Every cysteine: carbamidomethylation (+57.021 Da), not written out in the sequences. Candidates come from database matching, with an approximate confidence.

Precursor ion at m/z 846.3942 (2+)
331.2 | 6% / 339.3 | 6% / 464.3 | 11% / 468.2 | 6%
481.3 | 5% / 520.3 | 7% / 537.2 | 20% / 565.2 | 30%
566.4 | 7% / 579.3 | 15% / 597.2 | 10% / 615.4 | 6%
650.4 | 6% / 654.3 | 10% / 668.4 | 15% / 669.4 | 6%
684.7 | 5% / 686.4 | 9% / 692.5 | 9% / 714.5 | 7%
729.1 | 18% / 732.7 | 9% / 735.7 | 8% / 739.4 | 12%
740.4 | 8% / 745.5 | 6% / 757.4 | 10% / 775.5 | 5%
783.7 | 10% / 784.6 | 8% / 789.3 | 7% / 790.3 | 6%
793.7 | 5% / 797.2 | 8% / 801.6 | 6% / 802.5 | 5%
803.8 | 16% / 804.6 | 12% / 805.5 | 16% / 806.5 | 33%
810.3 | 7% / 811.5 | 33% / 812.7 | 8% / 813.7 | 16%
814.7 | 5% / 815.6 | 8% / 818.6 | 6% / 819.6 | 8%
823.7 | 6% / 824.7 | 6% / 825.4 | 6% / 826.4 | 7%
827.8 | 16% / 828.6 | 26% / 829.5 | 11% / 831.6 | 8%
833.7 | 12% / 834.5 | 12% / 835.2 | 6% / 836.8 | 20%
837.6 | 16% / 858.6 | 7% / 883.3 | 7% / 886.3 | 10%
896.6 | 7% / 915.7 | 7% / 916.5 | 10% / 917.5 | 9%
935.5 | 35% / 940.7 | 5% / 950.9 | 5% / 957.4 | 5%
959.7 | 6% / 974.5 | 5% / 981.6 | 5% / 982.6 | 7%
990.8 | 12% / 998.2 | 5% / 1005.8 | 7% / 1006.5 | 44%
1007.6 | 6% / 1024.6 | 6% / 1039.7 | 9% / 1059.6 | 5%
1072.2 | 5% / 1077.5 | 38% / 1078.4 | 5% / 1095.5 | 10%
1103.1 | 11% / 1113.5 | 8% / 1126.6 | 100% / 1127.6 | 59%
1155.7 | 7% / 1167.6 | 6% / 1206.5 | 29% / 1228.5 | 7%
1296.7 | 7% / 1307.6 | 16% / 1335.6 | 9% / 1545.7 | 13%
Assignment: ENLEEAAENLDSMVK, 0.99
Molecular formula: C69H114N18O29S
Share of listed intensity explained: 29%
Backbone bonds with an ion: 10 of 14
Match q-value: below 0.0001
Measured neutral mass: 1690.774 Da
Labelled peaks: 339.3 = b3-H2O | 464.3 = y4 | 579.3 = y5 | 597.2 = b5-H2O | 615.4 = b5 | 668.4 = y12 2+ or b6-H2O | 686.4 = b6 | 692.5 = y6 | 757.4 = b7 | 806.5 = y7 | 886.3 = b8 | 935.5 = y8 | 1006.5 = y9 | 1007.6 = y9 13C | 1059.6 = y10-H2O | 1077.5 = y10 | 1078.4 = y10 13C | 1095.5 = b10-H2O | 1113.5 = b10 | 1206.5 = y11 | 1228.5 = b11 | 1335.6 = y12 | 1545.7 = b14

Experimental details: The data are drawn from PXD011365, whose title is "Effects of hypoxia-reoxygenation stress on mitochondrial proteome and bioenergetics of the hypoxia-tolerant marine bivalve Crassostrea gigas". Sample origin: Magallana gigas. Sample details: material: gill mitochondria; extract: phosphoprotein-enriched mitochondrial proteins. Peptides were generated by digestion with trypsin. Fragment masses are of low resolution, good to about 0.5 m/z.